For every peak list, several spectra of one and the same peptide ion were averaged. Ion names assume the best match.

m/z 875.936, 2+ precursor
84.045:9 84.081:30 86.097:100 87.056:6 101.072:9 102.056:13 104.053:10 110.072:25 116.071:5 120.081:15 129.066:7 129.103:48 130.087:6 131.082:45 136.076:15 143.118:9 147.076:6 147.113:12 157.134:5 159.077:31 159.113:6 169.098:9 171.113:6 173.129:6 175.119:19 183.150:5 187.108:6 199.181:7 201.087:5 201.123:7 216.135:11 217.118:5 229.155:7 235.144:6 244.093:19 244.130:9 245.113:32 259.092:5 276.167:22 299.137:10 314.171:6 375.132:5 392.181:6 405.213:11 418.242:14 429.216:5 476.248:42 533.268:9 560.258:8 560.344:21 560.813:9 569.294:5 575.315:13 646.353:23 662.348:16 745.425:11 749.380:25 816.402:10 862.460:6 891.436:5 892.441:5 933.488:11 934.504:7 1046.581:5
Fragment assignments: 175.119 is y1 +R | 276.167 is y2 +T | 405.213 is y3 +E | 476.248 is y4 +A | 575.315 is y5 +V | 662.348 is y6 +S | 749.380 is y7 +S | 862.460 is y8 +L | 1046.581 is y10 +IA | 159.077 is b2 +SA | 131.082 is a2 | 84.045 is Imm-E-H2O | 84.081 is Imm-K-NH3 | 86.097 is Imm-L/I | 102.056 is Imm-E
Candidate: SAEEC(+57.02)KIALSSVAETR
Estimated probability: 0.99
Modified residues: carbamidomethylation on C5; Chemical formula: C71H123N21O28S; Theoretical neutral mass: 1749.8567 Da; Matched intensity: 44%; Bond coverage: 10 of 15; Source protein: Uncharacterized chaperone protein YegD (yegD, P36928); Taxon: Escherichia coli

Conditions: The analysed material came from Escherichia coli. Ion dissociation was performed by HCD.